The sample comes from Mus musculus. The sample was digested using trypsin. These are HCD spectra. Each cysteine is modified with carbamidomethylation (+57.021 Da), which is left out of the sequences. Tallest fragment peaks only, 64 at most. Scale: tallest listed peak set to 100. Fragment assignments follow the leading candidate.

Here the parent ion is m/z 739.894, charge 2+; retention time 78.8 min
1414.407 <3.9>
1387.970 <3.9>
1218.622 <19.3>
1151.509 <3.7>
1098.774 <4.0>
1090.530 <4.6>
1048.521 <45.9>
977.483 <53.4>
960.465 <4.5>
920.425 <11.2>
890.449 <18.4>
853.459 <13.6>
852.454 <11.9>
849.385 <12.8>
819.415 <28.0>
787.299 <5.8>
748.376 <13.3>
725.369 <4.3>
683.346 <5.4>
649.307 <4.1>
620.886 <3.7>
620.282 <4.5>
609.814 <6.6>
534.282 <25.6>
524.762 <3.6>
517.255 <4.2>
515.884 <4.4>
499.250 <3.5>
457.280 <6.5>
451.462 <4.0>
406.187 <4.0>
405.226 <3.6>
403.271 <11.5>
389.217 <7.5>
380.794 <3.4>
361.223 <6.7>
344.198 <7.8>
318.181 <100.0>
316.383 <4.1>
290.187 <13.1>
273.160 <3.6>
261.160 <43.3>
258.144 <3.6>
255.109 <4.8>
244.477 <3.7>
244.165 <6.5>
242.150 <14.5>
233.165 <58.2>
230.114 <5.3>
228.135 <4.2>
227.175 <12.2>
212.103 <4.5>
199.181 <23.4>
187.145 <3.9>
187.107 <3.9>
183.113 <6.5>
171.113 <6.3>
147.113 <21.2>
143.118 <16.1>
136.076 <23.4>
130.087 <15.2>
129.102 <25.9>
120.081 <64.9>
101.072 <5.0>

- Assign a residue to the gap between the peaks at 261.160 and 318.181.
  Measured gap 57.021 versus residue mass 57.021: a match to glycine (G).

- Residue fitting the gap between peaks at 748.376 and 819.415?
  Observed 71.039, residue mass 71.037, matched to alanine (A).

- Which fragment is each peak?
  m/z 120.081: imm. F
m/z 129.102: y1-H2O+
m/z 130.087: y1-NH3+
m/z 143.118: internal GL-CO
m/z 147.113: y1+
m/z 171.113: internal GL
m/z 212.103: internal ASA-H2O
m/z 230.114: internal ASA
m/z 233.165: a2+
m/z 242.150: internal GLA
m/z 261.160: b2+
m/z 290.187: a3+
m/z 318.181: b3+
m/z 389.217: internal FGLA
m/z 517.255: y4-NH3+
m/z 524.762: y10++
m/z 534.282: y4+
m/z 609.814: y12++
m/z 649.307: y5+
m/z 683.346: y13++
m/z 748.376: y6+
m/z 819.415: y7+
m/z 890.449: y8+
m/z 960.465: y9-NH3+
m/z 977.483: y9+
m/z 1048.521: y10+
m/z 1218.622: y12+

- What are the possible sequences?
  1. LFGLASAAVDRCAK [0.99]

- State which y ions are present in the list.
  y1, y4, y5, y6, y7, y8, y9, y10, y12 and y13.

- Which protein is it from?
  Conserved oligomeric Golgi complex subunit 7 (Cog7, Q3UM29), residues 398 to 411.

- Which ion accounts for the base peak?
  Identity of m/z 318.181: b3+ - the first 3 residues (LFG), charge 1+.